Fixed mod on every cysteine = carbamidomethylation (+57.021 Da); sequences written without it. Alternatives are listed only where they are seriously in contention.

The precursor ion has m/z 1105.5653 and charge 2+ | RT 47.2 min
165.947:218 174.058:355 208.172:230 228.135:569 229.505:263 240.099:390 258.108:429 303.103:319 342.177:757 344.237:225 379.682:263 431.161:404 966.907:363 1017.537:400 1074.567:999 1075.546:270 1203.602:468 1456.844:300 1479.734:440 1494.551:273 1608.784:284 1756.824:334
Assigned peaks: 1017.537 [y9] | 1074.567 [y10 +G] | 1203.602 [y11 +E] | 1479.734 [y13 +YI] | 1608.784 [y14 +E] | 228.135 [b2 +IN] | 342.177 [b3 +N]
Peptide candidates:
- INNLFEYIEGPLFNGLNDK, 0.90
Modifications: none
Chemical formula: C102H152N24O31
Theoretical neutral mass: 2209.1055 Da
Precursor mass error: +4.8 ppm
Matched intensity: 46%
Cleavages seen: 7 of 18
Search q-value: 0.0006
Order taken from the database: I1-N2, L4-F5, Y7-I8, P11-K19

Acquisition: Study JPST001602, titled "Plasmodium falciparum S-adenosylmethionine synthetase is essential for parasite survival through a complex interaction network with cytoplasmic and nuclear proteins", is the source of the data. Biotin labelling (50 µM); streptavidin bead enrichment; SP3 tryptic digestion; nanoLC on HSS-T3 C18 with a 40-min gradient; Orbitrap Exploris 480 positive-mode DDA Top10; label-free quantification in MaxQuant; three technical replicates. Conditions of this sample: organism: Plasmodium falciparum; strain: NF54; extract: streptavidin pull-down of biotinylated proteins; method: nanoLC-MS/MS Orbitrap Exploris 480 DDA positive mode. The digesting enzyme was trypsin. Fragmentation used: HCD.